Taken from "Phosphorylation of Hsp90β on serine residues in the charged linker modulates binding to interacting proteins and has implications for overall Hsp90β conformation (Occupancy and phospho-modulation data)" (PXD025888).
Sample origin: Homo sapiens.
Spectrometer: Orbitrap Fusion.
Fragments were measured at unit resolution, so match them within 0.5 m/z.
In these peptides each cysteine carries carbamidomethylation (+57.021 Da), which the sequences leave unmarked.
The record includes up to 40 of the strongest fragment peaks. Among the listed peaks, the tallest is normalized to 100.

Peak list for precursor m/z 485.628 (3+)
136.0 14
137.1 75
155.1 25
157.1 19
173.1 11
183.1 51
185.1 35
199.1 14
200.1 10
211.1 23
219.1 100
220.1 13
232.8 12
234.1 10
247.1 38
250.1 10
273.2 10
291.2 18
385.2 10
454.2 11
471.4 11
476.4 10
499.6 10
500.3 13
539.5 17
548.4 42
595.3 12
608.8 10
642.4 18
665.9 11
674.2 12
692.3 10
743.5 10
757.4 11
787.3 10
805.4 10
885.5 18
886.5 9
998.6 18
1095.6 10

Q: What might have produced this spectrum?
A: FVLPLQDHTIK[+8.0142]K[+8.0142] (firm, 99%)

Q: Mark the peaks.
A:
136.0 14 unassigned
137.1 75 y1-H2O
155.1 25 y1
157.1 19 unassigned
173.1 11 unassigned
183.1 51 unassigned
185.1 35 unassigned
199.1 14 unassigned
200.1 10 unassigned
211.1 23 unassigned
219.1 100 a2
220.1 13 unassigned
232.8 12 unassigned
234.1 10 unassigned
247.1 38 b2
250.1 10 unassigned
273.2 10 y2-H2O
291.2 18 y2
385.2 10 unassigned
454.2 11 unassigned
471.4 11 unassigned
476.4 10 unassigned
499.6 10 unassigned
500.3 13 y8^2
539.5 17 y9-H2O^2
548.4 42 y9^2
595.3 12 unassigned
608.8 10 unassigned
642.4 18 y5
665.9 11 unassigned
674.2 12 unassigned
692.3 10 unassigned
743.5 10 unassigned
757.4 11 y6
787.3 10 unassigned
805.4 10 unassigned
885.5 18 y7
886.5 9 y7 isotope
998.6 18 y8
1095.6 10 y9